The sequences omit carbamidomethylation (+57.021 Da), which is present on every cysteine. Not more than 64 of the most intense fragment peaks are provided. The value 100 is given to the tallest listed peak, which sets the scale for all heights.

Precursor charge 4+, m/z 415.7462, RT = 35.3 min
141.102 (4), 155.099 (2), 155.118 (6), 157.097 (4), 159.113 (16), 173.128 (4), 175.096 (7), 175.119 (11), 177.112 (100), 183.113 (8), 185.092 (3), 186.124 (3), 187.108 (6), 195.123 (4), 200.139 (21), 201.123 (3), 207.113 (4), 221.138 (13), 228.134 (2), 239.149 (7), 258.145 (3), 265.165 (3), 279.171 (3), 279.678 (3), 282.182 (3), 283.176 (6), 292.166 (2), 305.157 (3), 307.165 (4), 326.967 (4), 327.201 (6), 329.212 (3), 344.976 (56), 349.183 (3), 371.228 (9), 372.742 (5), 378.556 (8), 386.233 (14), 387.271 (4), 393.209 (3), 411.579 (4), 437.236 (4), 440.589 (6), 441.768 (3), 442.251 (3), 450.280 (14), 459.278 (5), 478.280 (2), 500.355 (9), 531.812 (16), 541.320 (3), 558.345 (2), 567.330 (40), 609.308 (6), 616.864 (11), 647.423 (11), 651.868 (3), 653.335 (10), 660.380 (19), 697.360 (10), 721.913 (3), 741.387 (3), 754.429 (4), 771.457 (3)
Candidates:
* NLLSVAYKNVVGARR (high, 99%)
Formula: C73H126N24O20
Calculated monoisotopic mass: 1658.9580 Da
Matched intensity: 39%
Cleavages seen: 11 of 14
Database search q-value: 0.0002
Assigned peaks: 567.330 y10++; 200.139 a2; 660.380 y12++; 531.812 y9++; 450.280 y8++; 386.233 y7++; 175.119 y1; 616.864 y11++; 371.228 internal LSVA; 378.556 y10+++; 327.201 internal VVGA; 440.589 y12+++; 459.278 y4; 411.579 y11+++; 754.429 y7-NH3; 442.251 y4-NH3; 258.145 internal SVA; 771.457 y7; 541.320 y5-NH3; 441.768 y8-NH3++; 651.868 y12-NH3++; 329.212 y6++; 279.678 y5++; 478.280 y13+++; 558.345 y5; 228.134 b2

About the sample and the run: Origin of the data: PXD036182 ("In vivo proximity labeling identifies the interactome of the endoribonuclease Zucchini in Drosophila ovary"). The sample under study is from Drosophila melanogaster. The sample: material: ovary; extract: streptavidin-enriched biotinylated peptides. The peptides come from proteins digested with trypsin. How were the spectra acquired? On Orbitrap Eclipse, using HCD.